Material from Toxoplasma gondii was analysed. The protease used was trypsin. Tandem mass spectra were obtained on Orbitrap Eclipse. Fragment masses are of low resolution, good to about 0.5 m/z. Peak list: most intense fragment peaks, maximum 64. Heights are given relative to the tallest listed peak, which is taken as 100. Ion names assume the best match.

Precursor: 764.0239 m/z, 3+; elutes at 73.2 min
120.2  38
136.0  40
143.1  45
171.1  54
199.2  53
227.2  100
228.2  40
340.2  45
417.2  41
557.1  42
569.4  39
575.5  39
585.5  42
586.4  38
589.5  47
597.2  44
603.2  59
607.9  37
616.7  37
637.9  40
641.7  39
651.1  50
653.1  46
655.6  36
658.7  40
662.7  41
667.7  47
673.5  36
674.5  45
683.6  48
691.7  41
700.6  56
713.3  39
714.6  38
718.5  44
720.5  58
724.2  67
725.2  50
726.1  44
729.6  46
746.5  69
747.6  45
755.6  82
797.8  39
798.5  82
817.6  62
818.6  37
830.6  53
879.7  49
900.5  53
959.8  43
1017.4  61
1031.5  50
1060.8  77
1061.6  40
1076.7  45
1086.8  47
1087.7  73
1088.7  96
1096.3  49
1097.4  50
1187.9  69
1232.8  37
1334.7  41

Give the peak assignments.
120.2 → Imm-F
136.0 → Imm-Y
143.1 → a2
171.1 → b2
417.2 → y3
603.2 → y10^2+
607.9 → b10^2+
667.7 → y11^2+
674.5 → y5
797.8 → y13^2+
879.7 → y14^2+
959.8 → y15^2+
1017.4 → y16^2+
1060.8 → y17^2+
1076.7 → y9
1096.3 → y18^2+
1334.7 → y11

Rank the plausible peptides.
1. VASDC(+57.02)YFLEESESVKEELR | very high, 99%

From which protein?
Trichohyalin (TGME49_225200, S8EXC3), residues 662 to 680.

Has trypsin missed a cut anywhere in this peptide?
1, located after K15.

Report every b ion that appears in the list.
b2 and b10.

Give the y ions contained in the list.
y3, y5, y9, y10, y11, y13, y14, y15, y16, y17 and y18.